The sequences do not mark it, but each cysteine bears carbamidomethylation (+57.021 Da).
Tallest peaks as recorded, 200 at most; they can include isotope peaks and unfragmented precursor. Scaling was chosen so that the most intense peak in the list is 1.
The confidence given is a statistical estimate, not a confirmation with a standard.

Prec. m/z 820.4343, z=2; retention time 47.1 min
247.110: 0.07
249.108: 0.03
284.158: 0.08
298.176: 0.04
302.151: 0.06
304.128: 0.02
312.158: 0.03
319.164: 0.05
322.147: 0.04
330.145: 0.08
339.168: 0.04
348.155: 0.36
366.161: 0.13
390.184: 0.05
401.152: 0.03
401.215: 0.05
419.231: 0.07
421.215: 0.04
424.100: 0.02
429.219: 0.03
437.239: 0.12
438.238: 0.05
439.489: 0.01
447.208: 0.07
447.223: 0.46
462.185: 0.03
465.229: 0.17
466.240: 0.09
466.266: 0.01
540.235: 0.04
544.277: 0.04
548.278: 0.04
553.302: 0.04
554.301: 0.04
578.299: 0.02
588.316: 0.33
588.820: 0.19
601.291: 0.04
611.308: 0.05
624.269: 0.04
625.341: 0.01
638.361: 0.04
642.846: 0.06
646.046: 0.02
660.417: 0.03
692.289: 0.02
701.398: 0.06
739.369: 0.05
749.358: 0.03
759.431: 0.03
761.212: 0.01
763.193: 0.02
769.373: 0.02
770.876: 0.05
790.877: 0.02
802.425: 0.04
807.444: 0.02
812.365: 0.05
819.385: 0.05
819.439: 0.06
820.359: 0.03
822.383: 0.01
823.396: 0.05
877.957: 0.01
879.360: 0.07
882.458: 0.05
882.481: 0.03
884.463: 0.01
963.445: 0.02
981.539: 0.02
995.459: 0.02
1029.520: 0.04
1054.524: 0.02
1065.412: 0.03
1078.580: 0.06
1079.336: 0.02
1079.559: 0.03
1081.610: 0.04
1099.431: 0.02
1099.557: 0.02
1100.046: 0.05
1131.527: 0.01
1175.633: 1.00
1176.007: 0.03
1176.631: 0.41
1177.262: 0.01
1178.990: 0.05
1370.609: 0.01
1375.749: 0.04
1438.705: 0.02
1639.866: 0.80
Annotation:
553.302  y4
769.373  y6 +TD
882.458  y7 +I
981.539  y8 +V
1078.580  y9 +P
1175.633  y10 +P
588.316  y10²⁺
1375.749  y12 +TV
366.161  b3 +YTT
465.229  b4 +V
247.110  b2-H2O
348.155  b3-H2O
447.223  b4-H2O
544.277  b5-H2O
437.239  a4
1639.866  precursor
298.176  TVP internal
438.238  a4 M+1
588.820  y10²⁺ M+1
1176.631  y10 M+1
Rank 1: YTTVPPVITDDYKK
ID confidence: 99%
Molecular formula: C76H118N16O24
Calculated mass: 1638.8505 Da
Error: +2.2 ppm
Matched intensity: 64%
Bonds covered: 8 of 13
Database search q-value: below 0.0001
Source protein: DUF4302 domain-containing protein (SAMN05444388_11094, A0A1M5SQK9)
Protein positions: 284-297
Species: Flavobacterium johnsoniae
Observed mass: 1638.854 Da

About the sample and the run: Derived from Flavobacterium johnsoniae. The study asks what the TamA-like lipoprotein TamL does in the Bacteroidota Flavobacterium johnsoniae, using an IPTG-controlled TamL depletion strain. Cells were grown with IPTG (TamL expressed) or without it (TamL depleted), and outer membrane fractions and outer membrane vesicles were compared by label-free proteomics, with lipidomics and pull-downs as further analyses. Experimental condition: medium: CYE medium. The sample was digested using trypsin. Measurements were performed with timsTOF Pro as the instrument.